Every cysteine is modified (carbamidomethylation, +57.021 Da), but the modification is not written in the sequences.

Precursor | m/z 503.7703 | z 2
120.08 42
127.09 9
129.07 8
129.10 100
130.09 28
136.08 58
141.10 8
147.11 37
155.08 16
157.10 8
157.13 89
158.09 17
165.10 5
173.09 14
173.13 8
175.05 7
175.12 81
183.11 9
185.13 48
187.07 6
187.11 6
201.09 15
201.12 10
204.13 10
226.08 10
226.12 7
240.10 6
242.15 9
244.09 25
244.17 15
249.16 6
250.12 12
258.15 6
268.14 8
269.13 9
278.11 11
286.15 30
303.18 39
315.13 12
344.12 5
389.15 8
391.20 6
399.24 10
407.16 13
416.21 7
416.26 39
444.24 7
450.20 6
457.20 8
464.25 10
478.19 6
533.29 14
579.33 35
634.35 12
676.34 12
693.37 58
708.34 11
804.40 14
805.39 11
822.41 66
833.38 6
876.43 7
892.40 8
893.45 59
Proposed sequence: LAENYIQR (99%)
Mods: none; Molecular formula: C44H71N13O14; Explained intensity: 63%; Backbone bonds with an ion: 7 of 7; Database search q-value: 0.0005; Protein match: SPFH domain/Band 7 family protein (TDE_0705, Q73PU1); Location: 259-266; Species: Treponema denticola; Residues whose order the peaks leave open: none
Fragment annotation: a2 157.13, y1 175.12, y6 822.41, y7 893.45, Y immonium 136.08, y5 693.37, b2 185.13, y2 303.18, y3 416.26, y4 579.33, y2-NH3 286.15, int EN 244.09, y1-NH3 158.09, int AE 201.09, y6-H2O 804.40, int AE-CO 173.09, int ENY 407.16, int NY-CO 250.12, y5-NH3 676.34, int AEN 315.13, y6-NH3 805.39, int NY 278.11, int EN-H2O 226.08, y3-NH3 399.24, int IQ 242.15, y7-NH3 876.43, int NYI 391.20, int AENY 478.19

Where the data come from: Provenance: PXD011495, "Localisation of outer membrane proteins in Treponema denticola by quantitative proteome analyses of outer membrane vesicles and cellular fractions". Origin (species): Treponema denticola ATCC 35405. Experimental condition: strain: ATCC 35405. The enzyme used for digestion was trypsin. The peptide ions were fragmented by HCD; the mass spectrometer was Q Exactive.